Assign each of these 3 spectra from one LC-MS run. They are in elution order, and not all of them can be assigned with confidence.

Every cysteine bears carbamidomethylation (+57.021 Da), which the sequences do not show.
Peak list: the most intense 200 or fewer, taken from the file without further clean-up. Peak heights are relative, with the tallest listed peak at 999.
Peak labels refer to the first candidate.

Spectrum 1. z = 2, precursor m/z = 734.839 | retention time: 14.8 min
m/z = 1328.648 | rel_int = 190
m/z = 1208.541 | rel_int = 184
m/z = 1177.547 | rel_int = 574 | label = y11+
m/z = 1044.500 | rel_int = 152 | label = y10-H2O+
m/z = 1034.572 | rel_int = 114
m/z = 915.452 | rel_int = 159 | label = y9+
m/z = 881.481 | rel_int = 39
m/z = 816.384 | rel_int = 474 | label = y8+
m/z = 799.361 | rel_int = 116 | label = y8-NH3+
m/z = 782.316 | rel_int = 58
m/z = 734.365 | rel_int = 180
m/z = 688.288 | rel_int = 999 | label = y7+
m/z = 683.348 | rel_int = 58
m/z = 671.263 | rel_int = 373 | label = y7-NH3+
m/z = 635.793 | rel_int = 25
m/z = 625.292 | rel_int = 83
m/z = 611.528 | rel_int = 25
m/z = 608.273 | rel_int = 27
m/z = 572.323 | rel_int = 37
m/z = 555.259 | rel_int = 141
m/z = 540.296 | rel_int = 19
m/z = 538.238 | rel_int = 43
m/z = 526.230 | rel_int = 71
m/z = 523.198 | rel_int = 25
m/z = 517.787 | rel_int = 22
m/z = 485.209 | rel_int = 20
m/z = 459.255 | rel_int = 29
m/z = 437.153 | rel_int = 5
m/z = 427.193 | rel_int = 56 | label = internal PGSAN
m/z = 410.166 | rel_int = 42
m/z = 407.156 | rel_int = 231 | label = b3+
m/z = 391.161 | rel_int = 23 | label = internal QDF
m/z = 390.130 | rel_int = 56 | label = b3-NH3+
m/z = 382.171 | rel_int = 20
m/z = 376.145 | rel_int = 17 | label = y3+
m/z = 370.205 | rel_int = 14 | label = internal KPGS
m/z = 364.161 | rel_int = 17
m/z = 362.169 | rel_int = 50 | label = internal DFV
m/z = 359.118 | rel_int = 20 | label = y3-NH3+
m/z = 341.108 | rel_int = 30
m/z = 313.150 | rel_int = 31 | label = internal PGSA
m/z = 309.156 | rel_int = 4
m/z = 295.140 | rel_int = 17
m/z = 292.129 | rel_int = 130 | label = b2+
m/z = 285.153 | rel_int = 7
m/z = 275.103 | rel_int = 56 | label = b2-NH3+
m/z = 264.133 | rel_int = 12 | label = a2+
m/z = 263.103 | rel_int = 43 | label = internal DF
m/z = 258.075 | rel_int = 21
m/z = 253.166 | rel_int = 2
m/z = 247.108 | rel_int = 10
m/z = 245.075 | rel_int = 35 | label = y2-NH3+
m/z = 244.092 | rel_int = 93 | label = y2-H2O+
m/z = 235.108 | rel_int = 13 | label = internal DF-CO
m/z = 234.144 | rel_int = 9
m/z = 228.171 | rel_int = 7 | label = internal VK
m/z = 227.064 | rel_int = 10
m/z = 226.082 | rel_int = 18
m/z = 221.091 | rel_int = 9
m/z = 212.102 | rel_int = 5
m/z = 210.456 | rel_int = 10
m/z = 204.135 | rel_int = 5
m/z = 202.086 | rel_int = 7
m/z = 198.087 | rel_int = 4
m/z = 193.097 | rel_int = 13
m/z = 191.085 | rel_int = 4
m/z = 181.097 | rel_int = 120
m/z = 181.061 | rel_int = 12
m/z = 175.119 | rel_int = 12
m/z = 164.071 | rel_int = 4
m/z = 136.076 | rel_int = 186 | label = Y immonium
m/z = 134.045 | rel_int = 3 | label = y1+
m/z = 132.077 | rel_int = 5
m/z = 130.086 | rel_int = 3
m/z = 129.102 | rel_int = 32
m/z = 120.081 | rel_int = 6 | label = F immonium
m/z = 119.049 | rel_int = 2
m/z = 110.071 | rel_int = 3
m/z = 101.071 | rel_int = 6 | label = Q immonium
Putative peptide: YQDFVKPGSANQD (0.99)

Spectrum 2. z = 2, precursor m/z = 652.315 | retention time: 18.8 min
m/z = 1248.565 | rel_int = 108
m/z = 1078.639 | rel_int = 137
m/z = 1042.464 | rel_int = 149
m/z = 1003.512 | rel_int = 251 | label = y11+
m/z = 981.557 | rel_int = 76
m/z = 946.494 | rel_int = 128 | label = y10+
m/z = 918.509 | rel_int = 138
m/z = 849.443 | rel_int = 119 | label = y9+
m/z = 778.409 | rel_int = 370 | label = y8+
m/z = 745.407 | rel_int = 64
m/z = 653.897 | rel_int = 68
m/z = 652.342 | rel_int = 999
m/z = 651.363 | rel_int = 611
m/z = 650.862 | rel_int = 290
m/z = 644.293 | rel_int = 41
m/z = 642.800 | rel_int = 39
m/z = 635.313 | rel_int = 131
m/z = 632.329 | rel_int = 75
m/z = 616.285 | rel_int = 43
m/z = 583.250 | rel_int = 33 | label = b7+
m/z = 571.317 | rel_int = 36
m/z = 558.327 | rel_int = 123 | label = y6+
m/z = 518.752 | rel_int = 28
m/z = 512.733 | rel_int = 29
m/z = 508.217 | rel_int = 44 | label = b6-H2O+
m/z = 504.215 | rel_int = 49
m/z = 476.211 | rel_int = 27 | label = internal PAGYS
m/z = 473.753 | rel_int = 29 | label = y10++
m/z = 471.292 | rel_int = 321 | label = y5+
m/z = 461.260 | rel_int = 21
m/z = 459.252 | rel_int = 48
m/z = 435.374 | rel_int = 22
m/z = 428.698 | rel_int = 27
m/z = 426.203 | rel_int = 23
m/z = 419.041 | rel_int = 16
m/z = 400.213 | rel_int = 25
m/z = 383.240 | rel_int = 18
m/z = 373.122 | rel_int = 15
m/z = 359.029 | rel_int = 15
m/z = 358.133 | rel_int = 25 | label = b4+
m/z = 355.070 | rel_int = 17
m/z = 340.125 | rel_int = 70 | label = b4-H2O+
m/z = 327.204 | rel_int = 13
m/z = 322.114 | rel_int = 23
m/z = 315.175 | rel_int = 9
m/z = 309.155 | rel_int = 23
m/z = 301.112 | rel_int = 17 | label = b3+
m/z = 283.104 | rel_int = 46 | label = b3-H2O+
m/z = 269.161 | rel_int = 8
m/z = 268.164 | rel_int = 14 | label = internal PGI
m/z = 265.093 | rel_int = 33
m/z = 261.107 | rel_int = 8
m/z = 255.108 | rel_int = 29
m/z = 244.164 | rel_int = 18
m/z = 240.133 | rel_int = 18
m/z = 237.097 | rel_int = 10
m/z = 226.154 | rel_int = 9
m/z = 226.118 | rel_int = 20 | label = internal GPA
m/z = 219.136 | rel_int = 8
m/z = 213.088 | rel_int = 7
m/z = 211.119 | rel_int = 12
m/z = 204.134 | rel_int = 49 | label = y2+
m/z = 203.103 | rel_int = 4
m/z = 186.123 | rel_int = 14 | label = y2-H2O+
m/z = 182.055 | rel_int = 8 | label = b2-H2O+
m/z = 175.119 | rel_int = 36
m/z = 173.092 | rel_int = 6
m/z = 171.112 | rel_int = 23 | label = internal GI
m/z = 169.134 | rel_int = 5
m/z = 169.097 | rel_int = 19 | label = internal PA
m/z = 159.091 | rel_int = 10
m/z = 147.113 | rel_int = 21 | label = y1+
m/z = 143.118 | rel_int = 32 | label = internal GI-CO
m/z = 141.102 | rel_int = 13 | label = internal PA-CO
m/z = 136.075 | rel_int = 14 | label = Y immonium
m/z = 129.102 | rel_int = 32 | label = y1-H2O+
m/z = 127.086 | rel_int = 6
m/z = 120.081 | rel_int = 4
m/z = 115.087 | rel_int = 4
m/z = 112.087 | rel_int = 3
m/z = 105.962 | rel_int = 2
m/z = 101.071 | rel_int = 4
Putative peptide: [+27.9949]-NGTGPAGYSPGIGK (0.85)

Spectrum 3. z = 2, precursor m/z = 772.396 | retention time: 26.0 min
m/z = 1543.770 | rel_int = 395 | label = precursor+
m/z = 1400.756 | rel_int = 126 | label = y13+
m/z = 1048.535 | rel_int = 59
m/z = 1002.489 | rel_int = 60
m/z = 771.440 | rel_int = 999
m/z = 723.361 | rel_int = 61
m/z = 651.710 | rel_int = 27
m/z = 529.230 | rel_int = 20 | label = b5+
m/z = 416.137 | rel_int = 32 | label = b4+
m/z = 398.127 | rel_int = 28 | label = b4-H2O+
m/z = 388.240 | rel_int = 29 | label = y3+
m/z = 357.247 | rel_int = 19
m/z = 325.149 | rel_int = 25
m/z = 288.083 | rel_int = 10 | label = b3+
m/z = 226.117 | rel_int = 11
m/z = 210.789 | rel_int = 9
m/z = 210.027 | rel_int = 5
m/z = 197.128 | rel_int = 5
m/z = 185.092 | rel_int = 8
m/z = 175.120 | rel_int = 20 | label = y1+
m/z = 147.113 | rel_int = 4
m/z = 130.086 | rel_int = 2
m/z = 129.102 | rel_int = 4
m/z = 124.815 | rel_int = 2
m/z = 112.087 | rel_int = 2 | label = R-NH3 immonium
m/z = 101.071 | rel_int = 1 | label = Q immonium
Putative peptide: [+27.9949]-DGSQLQLTAVDGRR (0.40)

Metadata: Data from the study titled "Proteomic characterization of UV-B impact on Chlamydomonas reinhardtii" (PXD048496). The biological material was derived from Chlamydomonas reinhardtii. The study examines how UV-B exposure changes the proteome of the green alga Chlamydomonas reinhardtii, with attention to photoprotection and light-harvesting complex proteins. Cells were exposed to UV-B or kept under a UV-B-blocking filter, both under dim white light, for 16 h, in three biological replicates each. Recorded for this sample: material: cells, membrane-enriched pellet; treatment: control (UV-B blocked); time: 16 h; medium: High Salt Medium. The digest was prepared with trypsin. Instrument used: Q Exactive HF.